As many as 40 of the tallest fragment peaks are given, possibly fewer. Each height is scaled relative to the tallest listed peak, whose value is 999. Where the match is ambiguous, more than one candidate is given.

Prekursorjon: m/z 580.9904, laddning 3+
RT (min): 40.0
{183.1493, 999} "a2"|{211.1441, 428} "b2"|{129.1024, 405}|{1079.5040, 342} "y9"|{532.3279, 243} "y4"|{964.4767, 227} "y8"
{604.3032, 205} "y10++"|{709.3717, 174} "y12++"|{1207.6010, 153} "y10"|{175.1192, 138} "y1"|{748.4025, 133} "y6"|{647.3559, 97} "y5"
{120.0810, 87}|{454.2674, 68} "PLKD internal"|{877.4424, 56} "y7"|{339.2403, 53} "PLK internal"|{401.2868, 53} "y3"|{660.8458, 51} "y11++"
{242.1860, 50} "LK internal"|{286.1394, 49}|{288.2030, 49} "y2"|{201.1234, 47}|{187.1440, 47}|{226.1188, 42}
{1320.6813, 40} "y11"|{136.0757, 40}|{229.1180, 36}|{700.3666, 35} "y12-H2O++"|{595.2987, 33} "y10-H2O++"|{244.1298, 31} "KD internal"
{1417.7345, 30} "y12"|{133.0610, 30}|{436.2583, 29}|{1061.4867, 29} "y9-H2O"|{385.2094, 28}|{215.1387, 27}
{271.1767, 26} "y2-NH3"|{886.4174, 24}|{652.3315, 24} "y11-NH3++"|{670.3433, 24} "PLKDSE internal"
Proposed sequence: IPIPLKDSETDMLLR
P(correct): 99%
Close rivals: none found
Mods: none | Formula: C77H133N19O24S | Theoretical neutral mass: 1739.9492 Da | Precursor error: +0.1 ppm | Bond coverage: 13 of 14 | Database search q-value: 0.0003 | Residues whose order the peaks leave open: I1-P2

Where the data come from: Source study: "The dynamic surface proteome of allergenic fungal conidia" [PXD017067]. The study profiles surface-exposed and secreted proteins of allergenic fungal conidia by trypsin shaving, comparing the Aspergillus fumigatus surface proteome across growth temperatures and germination stages, and extends the comparison to Alternaria alternata, Penicillium rubens and Cladosporium herbarum. Sample details: organism: Alternaria alternata; material: resting conidia. The peptides come from proteins digested with trypsin. The mass spectrometer was Q Exactive.